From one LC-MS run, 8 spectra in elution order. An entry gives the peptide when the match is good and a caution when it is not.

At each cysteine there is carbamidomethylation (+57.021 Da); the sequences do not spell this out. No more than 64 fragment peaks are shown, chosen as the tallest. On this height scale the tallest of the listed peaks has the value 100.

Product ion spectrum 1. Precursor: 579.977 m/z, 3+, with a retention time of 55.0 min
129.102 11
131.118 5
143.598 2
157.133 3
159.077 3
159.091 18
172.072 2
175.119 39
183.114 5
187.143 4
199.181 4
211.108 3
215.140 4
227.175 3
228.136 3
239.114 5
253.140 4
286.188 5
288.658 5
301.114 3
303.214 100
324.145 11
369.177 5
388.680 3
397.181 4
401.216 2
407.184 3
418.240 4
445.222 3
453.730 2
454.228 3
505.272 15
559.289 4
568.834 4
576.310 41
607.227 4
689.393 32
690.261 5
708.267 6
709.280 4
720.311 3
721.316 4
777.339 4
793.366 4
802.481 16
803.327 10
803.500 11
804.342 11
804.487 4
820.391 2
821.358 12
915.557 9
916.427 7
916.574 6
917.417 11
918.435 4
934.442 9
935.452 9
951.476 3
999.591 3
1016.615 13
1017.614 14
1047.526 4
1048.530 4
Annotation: no assignments
Call: no reliable match
Precursor neutral mass: 1736.909 Da

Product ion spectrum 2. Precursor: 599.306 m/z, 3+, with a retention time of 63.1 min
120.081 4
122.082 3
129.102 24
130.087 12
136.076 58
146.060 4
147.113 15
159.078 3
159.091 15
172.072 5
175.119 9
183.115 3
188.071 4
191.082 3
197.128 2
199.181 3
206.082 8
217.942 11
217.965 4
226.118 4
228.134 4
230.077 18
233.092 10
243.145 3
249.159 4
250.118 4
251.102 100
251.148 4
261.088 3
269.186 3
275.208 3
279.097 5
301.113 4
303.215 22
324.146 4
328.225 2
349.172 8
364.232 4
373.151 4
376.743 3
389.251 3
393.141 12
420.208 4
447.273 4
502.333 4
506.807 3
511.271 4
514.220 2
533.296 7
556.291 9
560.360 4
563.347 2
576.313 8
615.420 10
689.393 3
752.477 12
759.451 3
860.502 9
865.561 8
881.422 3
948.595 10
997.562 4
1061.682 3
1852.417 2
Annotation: a2 (251.102), Imm-Y (136.076), y1-H2O (129.102), int(DN) (230.077), y1 (147.113), y1-NH3 (130.087), y6 (752.477), int(YDN) (393.141), y5 (615.420), y8-CH4SO (948.595), y7 (865.561), b2 (279.097), int(IN) (228.134), int(IH) (251.148), y4 (502.333), int(IM[Oxidation]IH) (511.271), int(IHL) (364.232), int(NK) (243.145), y3 (389.251), y9-CH4SO (1061.682), b2-H2O (261.088), y2 (275.208), y6 2+ (376.743), y8 2+ (506.807), y9 2+ (563.347)
Call: DYDNYIM[Oxidation]IHLINKK
Certainty: 99%
Calculated mass: 1794.8975 Da
Cleavages seen: 10 of 13
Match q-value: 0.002
Precursor neutral mass: 1794.896 Da
Cleavage: one end was not made by the enzyme
Order taken from the database: D1-Y2, D3-Y5

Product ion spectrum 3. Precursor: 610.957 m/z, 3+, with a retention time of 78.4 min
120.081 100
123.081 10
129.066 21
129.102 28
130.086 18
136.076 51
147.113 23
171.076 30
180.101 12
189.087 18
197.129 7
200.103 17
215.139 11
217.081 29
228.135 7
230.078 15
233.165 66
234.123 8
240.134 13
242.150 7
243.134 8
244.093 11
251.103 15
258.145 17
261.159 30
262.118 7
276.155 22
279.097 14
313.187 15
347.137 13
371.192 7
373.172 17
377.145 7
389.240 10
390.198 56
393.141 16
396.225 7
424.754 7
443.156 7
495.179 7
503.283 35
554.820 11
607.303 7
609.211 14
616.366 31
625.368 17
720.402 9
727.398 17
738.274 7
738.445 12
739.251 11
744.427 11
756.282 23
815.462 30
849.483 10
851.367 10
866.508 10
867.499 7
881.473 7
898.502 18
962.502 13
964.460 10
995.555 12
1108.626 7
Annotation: Imm-F (120.081), int(FL-CO) (233.165), y3 (390.198), Imm-Y (136.076), y4 (503.283), y5 (616.366), int(FL) (261.159), y7 (815.462), b2 (217.081), y1-H2O (129.102), y1 (147.113), b6 (756.282), y2 (276.155), a2 (189.087), y8-CH4SO (898.502), y1-NH3 (130.086), y3-NH3 (373.172), int(AQ) (200.103), y6-NH3 (727.398), y2-H2O (258.145), int(YDN) (393.141), int(AQL) (313.187), int(DY-CO) (251.103), int(DN) (230.078), int(DY) (279.097), b5 (609.211), y8 (962.502), int(M[Oxidation]AQ) (347.137), int(NE) (244.093), b6-NH3 (739.251), y6 (744.427), int(NF-CO) (234.123), int(DNF) (377.145), b6-H2O (738.274), int(NF) (262.118), int(IN) (228.135), int(QL) (242.150)
Call: TDYDNFLM[Oxidation]AQLINEK
Certainty: 75%
Precursor neutral mass: 1829.849 Da

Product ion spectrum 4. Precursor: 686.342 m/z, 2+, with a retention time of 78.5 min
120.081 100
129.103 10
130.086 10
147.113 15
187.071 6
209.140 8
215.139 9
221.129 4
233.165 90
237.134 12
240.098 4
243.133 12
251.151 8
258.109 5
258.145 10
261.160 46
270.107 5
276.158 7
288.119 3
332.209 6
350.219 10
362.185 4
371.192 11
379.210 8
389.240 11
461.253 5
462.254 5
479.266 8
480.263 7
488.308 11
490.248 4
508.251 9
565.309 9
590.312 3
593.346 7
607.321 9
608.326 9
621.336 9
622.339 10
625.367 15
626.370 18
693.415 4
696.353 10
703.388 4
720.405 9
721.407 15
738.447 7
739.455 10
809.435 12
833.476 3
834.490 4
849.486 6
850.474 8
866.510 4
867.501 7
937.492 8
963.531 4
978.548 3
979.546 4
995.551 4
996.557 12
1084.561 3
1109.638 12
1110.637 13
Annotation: Imm-F (120.081), y7 (809.435), y6 (696.353), y5 (565.309), y8 (937.492), b2 (187.071), b3-H2O (270.107), b3 (288.119), y9 (1084.561)
Call: GETFQLMGLYGR
Certainty: 80%
Precursor neutral mass: 1370.669 Da

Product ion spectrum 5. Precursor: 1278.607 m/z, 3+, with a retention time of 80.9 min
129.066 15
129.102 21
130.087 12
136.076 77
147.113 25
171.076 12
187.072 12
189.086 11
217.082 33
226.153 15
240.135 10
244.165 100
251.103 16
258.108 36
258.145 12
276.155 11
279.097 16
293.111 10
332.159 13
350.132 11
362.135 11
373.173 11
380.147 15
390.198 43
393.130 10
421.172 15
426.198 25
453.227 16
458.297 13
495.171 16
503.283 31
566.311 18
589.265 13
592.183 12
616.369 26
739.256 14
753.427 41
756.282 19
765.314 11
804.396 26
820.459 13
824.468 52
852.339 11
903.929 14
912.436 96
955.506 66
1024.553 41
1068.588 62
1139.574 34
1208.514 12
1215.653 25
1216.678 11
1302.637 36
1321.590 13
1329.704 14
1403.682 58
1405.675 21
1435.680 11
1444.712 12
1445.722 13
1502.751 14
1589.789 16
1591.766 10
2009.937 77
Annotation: y15 2+ (912.436), Imm-Y (136.076), y8 (955.506), y9 (1068.588), y7 (824.468), y3 (390.198), y6 (753.427), b3 (258.108), int(TD) (217.082), y4 (503.283), y5 (616.369), y13 2+ (804.396), y10 (1215.653), y1 (147.113), y1-H2O (129.102), int(LMAH) (453.227), y13-H2O (1589.789), int(YS) (251.103), int(YD) (279.097), int(TDYD) (495.171), b2 (129.066), b4 (421.172), int(EYS) (380.147), y15-NH3 2+ (903.929), y11 (1329.704), b6-H2O (589.265), y12 iso1 (1445.722), int(GE) (187.072), y2-H2O (258.145), y12 (1444.712), y1-NH3 (130.087), int(GEY) (350.132), int(EYS-H2O) (362.135), y2 (276.155), y3-NH3 (373.173), int(TD-CO) (189.086), int(EY) (293.111)
Call: AGEYSVTYDGFNTFTIP[Oxidation]KTDYDNFLMAHLINEK isolated at M+3
Certainty: 99%
Calculated mass: 3829.7822 Da
Cleavages seen: 17 of 32
Precursor neutral mass: 3832.799 Da (M+3 peak)
Order taken from the database: A1-G2, S5-K18, T19-D20

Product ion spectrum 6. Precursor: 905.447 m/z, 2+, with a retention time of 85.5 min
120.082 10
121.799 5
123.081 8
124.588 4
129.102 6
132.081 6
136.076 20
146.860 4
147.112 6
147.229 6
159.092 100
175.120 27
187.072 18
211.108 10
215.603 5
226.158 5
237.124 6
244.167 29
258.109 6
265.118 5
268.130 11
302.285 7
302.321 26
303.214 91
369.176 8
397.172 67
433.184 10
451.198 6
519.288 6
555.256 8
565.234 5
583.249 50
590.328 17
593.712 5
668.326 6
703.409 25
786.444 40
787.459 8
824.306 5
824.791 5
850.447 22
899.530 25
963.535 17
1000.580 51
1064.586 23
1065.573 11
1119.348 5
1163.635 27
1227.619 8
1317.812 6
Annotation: Imm-W (159.092), y2 (303.214), b4 (397.172), y9-CH4SO (1000.580), b5 (583.249), y7-CH4SO (786.444), y1 (175.120), y8-CH4SO (899.530), y6 (703.409), y9 (1064.586), y7 (850.447), Imm-Y (136.076), int(GE) (187.072), y8 (963.535), y5 (590.328), b3 (268.130), b2 (211.108), a5 (555.256), a4 (369.176), int(WYT) (451.198), y4 (519.288), int(YT-CO) (237.124), int(YT) (265.118), b5-H2O (565.234)
Call: IN[Ammonia-loss]GEWYTIM[Oxidation]LATDKR
Certainty: 70%
Precursor neutral mass: 1808.879 Da

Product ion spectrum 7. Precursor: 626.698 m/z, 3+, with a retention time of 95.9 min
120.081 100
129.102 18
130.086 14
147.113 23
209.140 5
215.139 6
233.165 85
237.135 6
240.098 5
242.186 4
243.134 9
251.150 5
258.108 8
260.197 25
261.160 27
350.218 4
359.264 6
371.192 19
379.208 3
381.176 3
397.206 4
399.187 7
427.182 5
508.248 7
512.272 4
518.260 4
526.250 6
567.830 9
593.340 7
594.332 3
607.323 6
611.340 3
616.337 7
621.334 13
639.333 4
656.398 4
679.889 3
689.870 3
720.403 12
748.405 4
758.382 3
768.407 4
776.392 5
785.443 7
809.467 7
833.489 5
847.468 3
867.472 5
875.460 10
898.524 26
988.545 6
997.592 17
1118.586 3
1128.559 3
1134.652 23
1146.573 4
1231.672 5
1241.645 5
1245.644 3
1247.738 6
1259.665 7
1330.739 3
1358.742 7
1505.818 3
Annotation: Imm-F (120.081), a2 (233.165), b2 (261.160), y8 (898.524), y2 (260.197), y10 (1134.652), y1 (147.113), int(LEQ) (371.192), y1-H2O (129.102), y9 (997.592), y1-NH3 (130.086), int(LE) (243.134), y10 2+ (567.830), int(EQ) (258.108), y7 (785.443), int(EQIH) (508.248), y14 2+ (809.467), int(HV) (237.135), y3 (359.264), int(LE-CO) (215.139), y11 (1247.738), int(LEN[Ammonia-loss]S) (427.182), int(HV-CO) (209.140), int(EQ-H2O) (240.098), int(IH) (251.150), y2-H2O (242.186), y7-NH3 (768.407), y6 (656.398), int(IHV) (350.218), int(FLEQ) (518.260), int(N[Ammonia-loss]SLV) (397.206), y12-NH3 2+ (679.889), int(QIH) (379.208)
Call: LFLEQIHVLEN[Ammonia-loss]SLVLK
Certainty: 70%
Precursor neutral mass: 1877.072 Da

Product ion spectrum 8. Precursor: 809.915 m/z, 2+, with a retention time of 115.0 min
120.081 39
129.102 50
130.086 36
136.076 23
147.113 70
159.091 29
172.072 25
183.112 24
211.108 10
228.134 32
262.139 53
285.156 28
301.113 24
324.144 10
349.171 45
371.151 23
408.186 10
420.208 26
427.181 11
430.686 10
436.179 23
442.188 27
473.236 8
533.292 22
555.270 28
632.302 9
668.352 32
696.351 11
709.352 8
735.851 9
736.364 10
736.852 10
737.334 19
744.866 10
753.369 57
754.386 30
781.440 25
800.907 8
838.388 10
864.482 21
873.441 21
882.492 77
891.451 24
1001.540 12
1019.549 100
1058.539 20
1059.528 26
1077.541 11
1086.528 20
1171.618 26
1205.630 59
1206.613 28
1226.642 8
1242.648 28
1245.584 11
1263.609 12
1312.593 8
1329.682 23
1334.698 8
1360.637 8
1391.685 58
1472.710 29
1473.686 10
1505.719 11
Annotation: no assignments
Call: no reliable match
Precursor neutral mass: 1617.815 Da

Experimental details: Biological source: Mus musculus. Recorded for this sample: material: urine; treatment: untreated (before hormone pellet); time: 0 weeks. Enzyme: trypsin. Recorded with HCD fragmentation (instrument: Q Exactive).